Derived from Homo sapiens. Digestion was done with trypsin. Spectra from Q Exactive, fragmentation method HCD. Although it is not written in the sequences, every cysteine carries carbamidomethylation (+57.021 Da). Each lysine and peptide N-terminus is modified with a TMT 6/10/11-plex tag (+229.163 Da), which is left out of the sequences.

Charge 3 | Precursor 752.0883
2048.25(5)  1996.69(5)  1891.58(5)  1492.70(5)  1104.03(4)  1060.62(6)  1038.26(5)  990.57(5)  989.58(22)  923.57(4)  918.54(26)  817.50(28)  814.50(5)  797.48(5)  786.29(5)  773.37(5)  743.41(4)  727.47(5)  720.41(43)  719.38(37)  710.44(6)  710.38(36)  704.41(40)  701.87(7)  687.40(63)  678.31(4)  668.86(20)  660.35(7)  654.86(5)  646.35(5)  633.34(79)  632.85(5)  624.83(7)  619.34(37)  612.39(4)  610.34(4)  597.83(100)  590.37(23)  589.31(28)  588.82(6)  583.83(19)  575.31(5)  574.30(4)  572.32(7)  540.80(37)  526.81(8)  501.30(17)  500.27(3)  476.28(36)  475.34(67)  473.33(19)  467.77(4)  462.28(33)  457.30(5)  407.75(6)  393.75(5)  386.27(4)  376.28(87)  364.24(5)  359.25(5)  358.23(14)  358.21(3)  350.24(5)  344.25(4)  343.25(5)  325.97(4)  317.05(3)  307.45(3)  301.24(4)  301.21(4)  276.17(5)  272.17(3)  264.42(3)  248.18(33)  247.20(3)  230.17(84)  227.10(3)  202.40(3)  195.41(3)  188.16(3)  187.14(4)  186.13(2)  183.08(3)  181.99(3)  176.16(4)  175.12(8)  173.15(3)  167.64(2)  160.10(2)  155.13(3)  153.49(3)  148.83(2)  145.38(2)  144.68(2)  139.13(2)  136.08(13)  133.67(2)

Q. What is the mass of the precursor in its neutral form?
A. Applying (m/z − 1.00728) × 3 yields 2253.243 Da.

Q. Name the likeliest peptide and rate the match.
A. RDLLSHENAATLNDVK (99%)

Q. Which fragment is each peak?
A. y(1)+ at 376.28; y(2)+ at 475.34; y(3)+ at 590.37; y(4)+ at 704.41; y(5)+ at 817.50; y(6)+ at 918.54; y(7)+ at 989.58; y(8)+ at 1060.62; b(1)+ at 386.27; b(2)+ at 501.30; b(4)+ at 727.47; b(4)++ at 364.24; b(5)+ at 814.50; b(5)++ at 407.75; b(6)++ at 476.28; b(7)++ at 540.80; b(8)++ at 597.83; b(9)++ at 633.34; b(10)++ at 668.86; b(11)++ at 719.38; y(1)-NH3+ at 359.25; b(4)-NH3+ at 710.44; b(5)-NH3+ at 797.48; b(6)-NH3++ at 467.77; b(8)-H2O++ at 588.82; b(8)-NH3++ at 589.31; b(9)-NH3++ at 624.83; b(10)-NH3++ at 660.35; b(11)-H2O++ at 710.38; tag ion at 230.17

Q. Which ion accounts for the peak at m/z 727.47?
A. m/z 727.47: b(4)+, the first 4 residues (RDLL), charge 1+.